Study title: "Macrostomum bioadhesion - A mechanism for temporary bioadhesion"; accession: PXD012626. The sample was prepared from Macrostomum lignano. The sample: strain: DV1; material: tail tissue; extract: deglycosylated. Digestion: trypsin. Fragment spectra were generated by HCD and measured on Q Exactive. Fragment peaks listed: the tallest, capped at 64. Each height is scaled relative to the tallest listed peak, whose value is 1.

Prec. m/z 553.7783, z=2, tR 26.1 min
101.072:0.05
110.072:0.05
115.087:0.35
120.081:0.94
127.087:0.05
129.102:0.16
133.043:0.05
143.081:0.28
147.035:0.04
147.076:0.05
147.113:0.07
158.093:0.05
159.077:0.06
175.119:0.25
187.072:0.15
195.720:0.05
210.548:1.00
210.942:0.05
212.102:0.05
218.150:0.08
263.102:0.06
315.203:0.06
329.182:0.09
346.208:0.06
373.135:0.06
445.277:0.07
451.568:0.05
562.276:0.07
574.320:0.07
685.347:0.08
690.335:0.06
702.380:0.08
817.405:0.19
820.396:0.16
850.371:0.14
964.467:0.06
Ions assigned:
147.113 → y1
218.150 → y2
346.208 → y3
445.277 → y4
574.320 → y5
702.380 → y6
817.405 → y7
964.467 → y8
143.081 → b2
129.102 → y1-H2O
329.182 → y3-NH3
685.347 → y6-NH3
115.087 → a2
263.102 → int FD
373.135 → int DQE
101.072 → immonium Q
120.081 → immonium F
Best candidate: AAFDQEVQAK, probability 0.99
Molecular formula: C48H75N13O17
Calculated monoisotopic mass: 1105.5404 Da
Precursor error: +1.5 ppm
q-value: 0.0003
Order not shown by the fragments: none